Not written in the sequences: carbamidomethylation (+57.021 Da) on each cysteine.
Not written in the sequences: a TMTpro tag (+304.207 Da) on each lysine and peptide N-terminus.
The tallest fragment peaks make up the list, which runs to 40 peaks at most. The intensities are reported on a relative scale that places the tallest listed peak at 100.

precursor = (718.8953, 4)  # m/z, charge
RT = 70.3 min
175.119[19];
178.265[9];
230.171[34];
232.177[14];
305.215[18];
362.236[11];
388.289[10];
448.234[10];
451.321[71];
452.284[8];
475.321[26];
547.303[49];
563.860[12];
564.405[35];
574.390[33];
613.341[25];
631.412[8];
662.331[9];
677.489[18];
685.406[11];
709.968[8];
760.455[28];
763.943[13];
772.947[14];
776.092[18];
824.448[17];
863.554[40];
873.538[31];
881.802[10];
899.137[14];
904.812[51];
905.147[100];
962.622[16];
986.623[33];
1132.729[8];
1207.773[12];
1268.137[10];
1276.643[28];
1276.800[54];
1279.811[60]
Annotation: y1 +R (175.12); y3 +LC (448.23); y4 +V (547.30); y5 +D (662.33); y7^2 +MK (613.34); b1 +F (452.28); b4^2 +KLE (563.86); b6^2 +EN (685.41); b8^2 +YD (824.45); b11^3 +MKD (776.09); intact tag (305.22)
Sequence: FKLEENYDMKDVLCR 0.99
Modifications: only the fixed ones; Formula: C109[13C]21H209N25[15N]6O36S2; Error: +2.7 ppm; Share of listed intensity explained: 20%; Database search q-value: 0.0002; Taxon: Mus musculus; Observed mass: 2871.552 Da; Order not fixed by the main ion series: K2-E4, E5-N6, Y7-D8, M9-K10, L13-C14
Likely interfering peptide: GLVGEIIK (2+, m/z 718.97): y1 (451.32); b2 (475.32); y2 (564.41); b3 (574.39); b4 (631.41); y3 (677.49); b5 (760.46); y5 (863.55); b6 (873.54); y6 (962.62); b7 (986.62)

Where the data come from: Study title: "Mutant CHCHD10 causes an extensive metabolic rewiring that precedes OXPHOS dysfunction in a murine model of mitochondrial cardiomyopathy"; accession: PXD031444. The sample was sourced from Mus musculus. Recorded for this sample: material: heart. Peptides were generated by digestion with trypsin. MS instrument: Orbitrap Fusion Lumos | fragmentation: HCD.